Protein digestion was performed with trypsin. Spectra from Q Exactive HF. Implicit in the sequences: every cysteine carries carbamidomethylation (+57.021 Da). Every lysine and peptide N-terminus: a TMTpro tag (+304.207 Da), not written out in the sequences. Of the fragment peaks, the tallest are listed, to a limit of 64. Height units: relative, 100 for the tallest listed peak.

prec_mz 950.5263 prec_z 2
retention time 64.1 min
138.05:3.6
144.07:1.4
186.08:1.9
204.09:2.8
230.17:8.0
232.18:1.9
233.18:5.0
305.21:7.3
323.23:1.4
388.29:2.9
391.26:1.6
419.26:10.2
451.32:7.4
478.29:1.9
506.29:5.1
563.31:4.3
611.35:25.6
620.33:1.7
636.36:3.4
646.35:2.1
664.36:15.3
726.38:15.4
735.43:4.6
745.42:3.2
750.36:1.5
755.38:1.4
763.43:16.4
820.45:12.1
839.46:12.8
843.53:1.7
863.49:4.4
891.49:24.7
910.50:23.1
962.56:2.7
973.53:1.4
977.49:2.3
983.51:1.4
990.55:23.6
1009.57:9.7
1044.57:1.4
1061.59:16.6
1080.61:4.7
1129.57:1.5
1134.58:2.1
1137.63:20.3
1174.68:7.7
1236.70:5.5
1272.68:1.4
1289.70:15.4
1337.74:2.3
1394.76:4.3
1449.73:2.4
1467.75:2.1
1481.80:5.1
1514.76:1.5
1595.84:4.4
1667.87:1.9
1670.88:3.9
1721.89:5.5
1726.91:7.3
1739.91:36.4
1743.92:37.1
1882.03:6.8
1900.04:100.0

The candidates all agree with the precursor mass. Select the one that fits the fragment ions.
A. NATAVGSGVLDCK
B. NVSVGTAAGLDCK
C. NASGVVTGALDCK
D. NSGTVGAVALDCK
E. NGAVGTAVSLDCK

D, sequence NSGTVGAVALDCK.

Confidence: near certain
Labelled peaks:
ion	m/z
precursor	1900.04
y2	611.35
b7	891.49
b8	990.55
y5	910.50
y8	1137.63
b9	1061.59
b5	763.43
b11	1289.70
y3	726.38
b4	664.36
y4	839.46
b6	820.45
b1	419.26
y6	1009.57
b10	1174.68
y1	451.32
tag ion	305.21
y9	1236.70
y12	1481.80
b2	506.29
y7	1080.61
a5	735.43
a7	863.49
b3	563.31
y11	1394.76
a4	636.36
b5-H2O	745.42
a8	962.56
b12	1449.73
y10	1337.74
b4-H2O	646.35
a2	478.29
a1	391.26
b8-NH3	973.53
b9-NH3	1044.57
b11-NH3	1272.68